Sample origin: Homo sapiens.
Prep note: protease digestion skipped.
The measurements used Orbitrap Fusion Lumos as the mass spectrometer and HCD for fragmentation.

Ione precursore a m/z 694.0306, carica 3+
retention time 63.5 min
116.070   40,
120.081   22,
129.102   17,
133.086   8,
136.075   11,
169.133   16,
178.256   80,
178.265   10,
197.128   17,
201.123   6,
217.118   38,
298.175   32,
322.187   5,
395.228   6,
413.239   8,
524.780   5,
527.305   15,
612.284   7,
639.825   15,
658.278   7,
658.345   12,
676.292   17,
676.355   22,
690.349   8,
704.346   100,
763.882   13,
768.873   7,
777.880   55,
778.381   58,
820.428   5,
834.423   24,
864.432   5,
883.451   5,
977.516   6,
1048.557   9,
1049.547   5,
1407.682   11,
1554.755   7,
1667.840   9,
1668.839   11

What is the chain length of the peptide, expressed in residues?
Length: 19 residues.

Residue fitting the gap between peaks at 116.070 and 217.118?
Between the peaks lies a gap of 101.048, matching threonine (T), for which the residue mass is 101.048.

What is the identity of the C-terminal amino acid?
P (proline).

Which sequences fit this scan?
#1 LAHGERAELATEEFLPVTP: 99%

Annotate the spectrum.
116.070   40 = y_1,
120.081   22 = immonium F,
129.102   17 = n/a,
133.086   8 = n/a,
136.075   11 = n/a,
169.133   16 = internal PV-CO,
178.256   80 = n/a,
178.265   10 = n/a,
197.128   17 = internal PV,
201.123   6 = internal VT,
217.118   38 = y_2,
298.175   32 = y_3-H2O,
322.187   5 = b_3,
395.228   6 = y_4-H2O,
413.239   8 = y_4,
524.780   5 = b_10^2,
527.305   15 = n/a,
612.284   7 = n/a,
639.825   15 = b_12^2,
658.278   7 = n/a,
658.345   12 = n/a,
676.292   17 = n/a,
676.355   22 = n/a,
690.349   8 = n/a,
704.346   100 = b_13^2,
763.882   13 = n/a,
768.873   7 = b_14-H2O^2,
777.880   55 = b_14^2,
778.381   58 = b_14^2 13C,
820.428   5 = n/a,
834.423   24 = b_15^2,
864.432   5 = b_8,
883.451   5 = n/a,
977.516   6 = b_9,
1048.557   9 = b_10,
1049.547   5 = n/a,
1407.682   11 = b_13,
1554.755   7 = b_14,
1667.840   9 = b_15,
1668.839   11 = b_15 13C

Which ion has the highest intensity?
The annotation at m/z 704.346 is b_13^2, which stands for the first 13 residues (LAHGERAELATEE), charge 2+.

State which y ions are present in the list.
y1, y2 and y4.

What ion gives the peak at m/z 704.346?
Peak m/z 704.346 -> b_13^2: the first 13 residues (LAHGERAELATEE), charge 2+.

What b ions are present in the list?
b3, b8, b9, b10, b12, b13, b14 and b15.